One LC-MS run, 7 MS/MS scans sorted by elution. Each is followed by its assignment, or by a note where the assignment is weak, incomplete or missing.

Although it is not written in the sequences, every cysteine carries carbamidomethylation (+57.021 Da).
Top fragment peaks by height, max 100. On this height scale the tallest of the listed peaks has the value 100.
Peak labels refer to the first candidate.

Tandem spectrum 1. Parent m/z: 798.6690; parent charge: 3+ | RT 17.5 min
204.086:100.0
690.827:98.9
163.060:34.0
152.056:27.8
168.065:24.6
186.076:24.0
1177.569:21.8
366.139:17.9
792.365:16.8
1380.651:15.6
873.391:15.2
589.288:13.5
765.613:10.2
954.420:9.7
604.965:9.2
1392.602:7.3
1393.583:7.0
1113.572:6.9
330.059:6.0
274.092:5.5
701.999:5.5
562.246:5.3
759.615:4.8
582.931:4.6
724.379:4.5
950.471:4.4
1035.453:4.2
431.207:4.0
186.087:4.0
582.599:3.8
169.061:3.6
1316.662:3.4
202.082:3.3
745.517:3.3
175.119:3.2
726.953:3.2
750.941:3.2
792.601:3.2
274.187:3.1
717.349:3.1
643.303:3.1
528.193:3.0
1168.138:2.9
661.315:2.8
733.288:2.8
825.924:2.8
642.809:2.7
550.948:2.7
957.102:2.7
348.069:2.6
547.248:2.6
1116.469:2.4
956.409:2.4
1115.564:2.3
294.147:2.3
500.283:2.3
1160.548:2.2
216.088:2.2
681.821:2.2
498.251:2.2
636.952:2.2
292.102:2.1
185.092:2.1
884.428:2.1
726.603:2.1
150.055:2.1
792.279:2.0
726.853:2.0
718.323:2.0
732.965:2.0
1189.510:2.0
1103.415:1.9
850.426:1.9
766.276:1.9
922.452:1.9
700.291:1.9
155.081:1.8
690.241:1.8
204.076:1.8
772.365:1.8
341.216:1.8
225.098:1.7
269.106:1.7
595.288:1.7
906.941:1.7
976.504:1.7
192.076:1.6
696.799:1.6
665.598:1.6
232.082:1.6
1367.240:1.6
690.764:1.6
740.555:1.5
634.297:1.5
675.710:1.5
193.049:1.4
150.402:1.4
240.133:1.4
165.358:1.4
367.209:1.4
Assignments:
- y2 +M[+15.9949]K, 294.15
- y3 +H, 431.21
- y4 +M, 562.25
- y5 +V, 661.32
- y8 +TTL, 976.50
- b2 +NS, 202.08
- b8, 884.43
- y3-CH4SO, 367.21
- y4-CH4SO, 498.25
- HexNAc-2H2O, 168.07
- HexNAc-H2O, 186.08
- HexNAc, 204.09
- HexHexNAc, 366.14
- Hex2HexNAc, 528.19
- Y3^3, 582.60
- Y0^2, 589.29
- Y1^2, 690.83
- Y2^2, 792.37
- Y3^2, 873.39
- Y4^2, 954.42
- Y5^2, 1035.45
- Y0, 1177.57
- Y1, 1380.65
- internal MH, 269.11
- Y3^3+i, 582.93
Proposed peptide: NSTTLVMHM[+15.9949]K plus an N-glycan near 1216 Da; its composition is open 90%

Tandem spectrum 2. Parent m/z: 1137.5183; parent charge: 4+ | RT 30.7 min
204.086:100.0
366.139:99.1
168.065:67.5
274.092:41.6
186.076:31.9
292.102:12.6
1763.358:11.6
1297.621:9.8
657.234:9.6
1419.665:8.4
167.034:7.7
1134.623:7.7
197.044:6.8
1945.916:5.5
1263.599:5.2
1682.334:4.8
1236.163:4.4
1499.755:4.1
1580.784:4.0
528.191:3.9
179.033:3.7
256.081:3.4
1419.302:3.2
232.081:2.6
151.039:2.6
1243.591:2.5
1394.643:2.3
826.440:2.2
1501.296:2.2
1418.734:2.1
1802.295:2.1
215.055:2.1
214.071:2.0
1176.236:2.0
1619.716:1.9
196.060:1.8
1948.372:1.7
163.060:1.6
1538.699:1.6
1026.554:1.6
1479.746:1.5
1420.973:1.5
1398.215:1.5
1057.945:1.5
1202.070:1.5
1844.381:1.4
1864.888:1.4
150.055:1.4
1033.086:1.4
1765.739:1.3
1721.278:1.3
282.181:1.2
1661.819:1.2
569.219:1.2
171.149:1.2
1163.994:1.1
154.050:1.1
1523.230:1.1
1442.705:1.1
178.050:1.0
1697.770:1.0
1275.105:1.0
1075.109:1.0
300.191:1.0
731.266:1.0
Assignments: none
Proposed peptide: not identified

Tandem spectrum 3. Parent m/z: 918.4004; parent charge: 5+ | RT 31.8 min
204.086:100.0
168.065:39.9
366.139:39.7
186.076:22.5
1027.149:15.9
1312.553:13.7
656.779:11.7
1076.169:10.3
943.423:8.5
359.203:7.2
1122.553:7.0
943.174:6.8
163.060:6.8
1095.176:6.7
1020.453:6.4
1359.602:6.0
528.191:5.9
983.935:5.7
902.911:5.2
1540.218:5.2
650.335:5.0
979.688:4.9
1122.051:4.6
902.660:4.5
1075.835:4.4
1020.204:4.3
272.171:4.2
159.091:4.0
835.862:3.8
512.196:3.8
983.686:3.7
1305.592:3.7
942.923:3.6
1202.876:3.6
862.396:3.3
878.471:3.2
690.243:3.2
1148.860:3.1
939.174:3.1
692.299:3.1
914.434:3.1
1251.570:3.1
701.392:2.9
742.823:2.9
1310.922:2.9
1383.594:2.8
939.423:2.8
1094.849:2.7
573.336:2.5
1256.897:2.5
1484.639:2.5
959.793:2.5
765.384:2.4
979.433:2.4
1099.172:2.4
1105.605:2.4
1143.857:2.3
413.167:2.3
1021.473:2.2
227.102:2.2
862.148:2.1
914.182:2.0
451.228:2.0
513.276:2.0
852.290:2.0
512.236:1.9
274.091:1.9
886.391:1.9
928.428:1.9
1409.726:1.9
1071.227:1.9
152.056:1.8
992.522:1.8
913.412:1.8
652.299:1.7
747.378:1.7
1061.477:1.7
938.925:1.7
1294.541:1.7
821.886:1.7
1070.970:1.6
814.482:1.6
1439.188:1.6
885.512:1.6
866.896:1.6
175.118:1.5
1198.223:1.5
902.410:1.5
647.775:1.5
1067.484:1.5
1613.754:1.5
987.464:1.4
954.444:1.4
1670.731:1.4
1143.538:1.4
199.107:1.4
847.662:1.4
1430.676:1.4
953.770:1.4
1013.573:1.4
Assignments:
- y5, 513.28
- y6 +H, 650.34
- y8 +YD, 928.43
- y12, 1312.55
- y12^2, 656.78
- y13 +A, 1383.59
- y13^2, 692.30
- y14 +T, 1484.64
- y14^2, 742.82
- y15 +W, 1670.73
- y15^2, 835.86
- y16^2 +T, 886.39
- y17^2 +L, 942.92
- b4, 451.23
- b7 +GGS, 652.30
- b8 +L, 765.38
- b9 +I, 878.47
- b10 +N, 992.52
- b11 +L, 1105.61
- b14^2 +TWT, 747.38
- y12-H2O, 1294.54
- y12-H2O^2, 647.78
- HexNAc-2H2O, 168.07
- HexNAc-H2O, 186.08
- HexNAc, 204.09
- HexHexNAc, 366.14
- HexHexNAcFuc, 512.20
- Hex2HexNAc, 528.19
- Y4^4, 902.41
- Y1^3, 1027.15
- Y1+Fuc^3, 1075.84
- Y2^3, 1094.85
- Y2+Fuc^3, 1143.54
- Y3^3, 1148.86
- Y4^3, 1202.88
- Y5^3, 1256.90
- Y1^2, 1540.22
- immonium W, 159.09
- Y4^4+i, 902.66
- Y4^4+2i, 902.91
- Y1+Fuc^3+i, 1076.17
- Y2^3+i, 1095.18
Proposed peptide: AEIHGGSLINLTWTAPGDDYDHGTAHK carrying about 1712 Da of N-glycan of unsettled composition 90%

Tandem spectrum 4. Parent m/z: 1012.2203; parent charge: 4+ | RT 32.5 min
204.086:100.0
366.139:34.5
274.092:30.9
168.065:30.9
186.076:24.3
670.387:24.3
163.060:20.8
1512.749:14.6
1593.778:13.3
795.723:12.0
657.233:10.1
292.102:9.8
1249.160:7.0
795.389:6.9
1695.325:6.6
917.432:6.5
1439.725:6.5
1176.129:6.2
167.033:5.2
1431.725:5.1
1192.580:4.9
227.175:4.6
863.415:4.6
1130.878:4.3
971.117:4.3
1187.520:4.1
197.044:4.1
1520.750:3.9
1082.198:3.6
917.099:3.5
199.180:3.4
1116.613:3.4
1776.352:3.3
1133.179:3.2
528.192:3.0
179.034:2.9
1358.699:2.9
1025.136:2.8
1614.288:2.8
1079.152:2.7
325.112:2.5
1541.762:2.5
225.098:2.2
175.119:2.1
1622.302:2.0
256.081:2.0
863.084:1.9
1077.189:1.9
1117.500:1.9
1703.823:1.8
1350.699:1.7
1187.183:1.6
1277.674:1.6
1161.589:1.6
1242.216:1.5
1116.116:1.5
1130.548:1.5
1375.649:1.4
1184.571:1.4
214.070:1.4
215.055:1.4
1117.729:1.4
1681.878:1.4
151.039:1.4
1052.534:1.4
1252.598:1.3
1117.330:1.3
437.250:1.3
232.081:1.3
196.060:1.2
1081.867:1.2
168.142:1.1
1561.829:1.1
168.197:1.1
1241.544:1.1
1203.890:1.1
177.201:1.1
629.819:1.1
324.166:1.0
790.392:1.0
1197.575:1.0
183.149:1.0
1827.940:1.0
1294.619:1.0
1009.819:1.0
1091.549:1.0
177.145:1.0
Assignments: none
Proposed peptide: unidentified

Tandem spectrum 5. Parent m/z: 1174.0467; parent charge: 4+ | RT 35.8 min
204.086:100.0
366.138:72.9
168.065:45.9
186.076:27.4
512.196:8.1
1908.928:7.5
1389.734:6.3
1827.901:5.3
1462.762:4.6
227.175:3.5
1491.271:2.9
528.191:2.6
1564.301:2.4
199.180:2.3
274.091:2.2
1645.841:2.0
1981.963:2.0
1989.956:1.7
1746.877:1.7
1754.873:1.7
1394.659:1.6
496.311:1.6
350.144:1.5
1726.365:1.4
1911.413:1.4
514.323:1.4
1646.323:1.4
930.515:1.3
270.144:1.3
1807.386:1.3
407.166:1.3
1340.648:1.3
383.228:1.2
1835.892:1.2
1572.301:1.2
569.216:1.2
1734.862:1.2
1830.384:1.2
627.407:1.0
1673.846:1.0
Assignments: none
Proposed peptide: no confident match

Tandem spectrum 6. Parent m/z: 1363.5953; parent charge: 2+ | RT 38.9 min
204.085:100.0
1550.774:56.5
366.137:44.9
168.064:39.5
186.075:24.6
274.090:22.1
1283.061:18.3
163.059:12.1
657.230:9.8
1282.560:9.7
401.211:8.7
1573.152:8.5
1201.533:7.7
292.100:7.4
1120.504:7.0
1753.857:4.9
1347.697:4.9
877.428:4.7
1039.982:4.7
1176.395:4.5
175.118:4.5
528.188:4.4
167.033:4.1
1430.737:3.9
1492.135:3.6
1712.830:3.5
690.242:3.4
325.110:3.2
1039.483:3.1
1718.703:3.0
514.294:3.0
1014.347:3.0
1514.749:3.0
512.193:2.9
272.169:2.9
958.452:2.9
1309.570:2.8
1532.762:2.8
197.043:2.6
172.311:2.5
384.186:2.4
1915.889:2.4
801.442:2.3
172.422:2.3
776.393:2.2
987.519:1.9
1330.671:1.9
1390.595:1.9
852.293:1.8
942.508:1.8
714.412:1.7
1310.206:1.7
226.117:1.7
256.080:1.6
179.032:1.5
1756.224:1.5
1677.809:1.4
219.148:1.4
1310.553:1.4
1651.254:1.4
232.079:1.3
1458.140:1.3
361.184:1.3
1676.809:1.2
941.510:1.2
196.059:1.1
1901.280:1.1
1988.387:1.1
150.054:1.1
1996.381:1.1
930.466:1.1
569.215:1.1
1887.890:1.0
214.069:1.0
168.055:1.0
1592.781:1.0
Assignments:
- y1 +R, 175.12
- y3 +PE, 401.21
- y4 +L, 514.29
- y6 +SL, 714.41
- y7 +S, 801.44
- y8 +W, 987.52
- b3 +FVN, 361.18
- y3-NH3, 384.19
- b8-NH3, 930.47
- a2, 219.15
- HexNAc-2H2O, 168.06
- HexNAc-H2O, 186.08
- HexNAc, 204.09
- HexHexNAc, 366.14
- Hex2HexNAc, 528.19
- Y2^2, 877.43
- Y3^2, 958.45
- Y4^2, 1039.48
- Y5^2, 1120.50
- Y0, 1347.70
- Y1, 1550.77
- Y2, 1753.86
- Y3, 1915.89
- Y4^2+i, 1039.98
Proposed peptide: FVNWSSLLPER, glycosylated (about 1378 Da of glycan, composition uncertain) 90%

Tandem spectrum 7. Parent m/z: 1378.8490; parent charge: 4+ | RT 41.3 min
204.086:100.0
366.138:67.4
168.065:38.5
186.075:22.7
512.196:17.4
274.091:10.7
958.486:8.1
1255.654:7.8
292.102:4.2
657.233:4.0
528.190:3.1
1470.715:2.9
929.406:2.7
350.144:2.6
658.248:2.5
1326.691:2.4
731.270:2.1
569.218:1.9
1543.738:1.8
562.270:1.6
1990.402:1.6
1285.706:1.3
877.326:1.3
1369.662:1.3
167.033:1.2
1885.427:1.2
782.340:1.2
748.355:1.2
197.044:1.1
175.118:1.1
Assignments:
- y1 +R, 175.12
- y5, 562.27
- y6 +W, 748.36
- y8 +PI, 958.49
- y11 +PSI, 1255.65
- y12 +A, 1326.69
- b7, 782.34
- b8 +F, 929.41
- HexNAc-2H2O, 168.07
- HexNAc-H2O, 186.08
- HexNAc, 204.09
- NeuAc-H2O, 274.09
- NeuAc, 292.10
- HexHexNAc, 366.14
- HexHexNAcFuc, 512.20
- Hex2HexNAc, 528.19
- HexHexNAcNeuAc, 657.23
- Y1^2, 1470.72
- Y1+Fuc^2, 1543.74
Proposed peptide: NPNNDQVFPNGTLAPSIPIWGGSWR with an N-glycan of about 2774 Da, composition not settled, taking the precursor as the M+1 isotope peak 90%

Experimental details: Proteolysis: trypsin. Fragmentation was carried out by HCD.